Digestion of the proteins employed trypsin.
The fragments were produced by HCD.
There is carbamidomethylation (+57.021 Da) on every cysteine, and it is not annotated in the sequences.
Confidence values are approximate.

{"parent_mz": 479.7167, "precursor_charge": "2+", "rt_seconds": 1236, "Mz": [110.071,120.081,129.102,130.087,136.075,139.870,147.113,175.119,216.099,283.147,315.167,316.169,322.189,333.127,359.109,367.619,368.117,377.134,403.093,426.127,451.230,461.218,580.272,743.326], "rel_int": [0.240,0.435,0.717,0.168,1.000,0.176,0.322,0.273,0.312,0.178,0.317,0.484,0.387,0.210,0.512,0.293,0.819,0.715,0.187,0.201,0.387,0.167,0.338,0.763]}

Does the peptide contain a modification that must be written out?
No modification to report.

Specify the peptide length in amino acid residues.
The peptide has 7 residues.

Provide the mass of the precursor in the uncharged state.
Multiplying (m/z − 1.00728) by 2 gives a neutral mass of 957.419 Da.

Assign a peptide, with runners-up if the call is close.
1. TNYEEFR 99%

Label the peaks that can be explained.
175.119 is y1; 322.189 is y2; 451.230 is y3; 580.272 is y4; 743.326 is y5; 216.099 is b2; 120.081 is immonium F; 136.075 is immonium Y

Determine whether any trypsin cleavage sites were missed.
No, none.

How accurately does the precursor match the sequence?
The computed m/z is 479.7169; the error is therefore -0.4 ppm.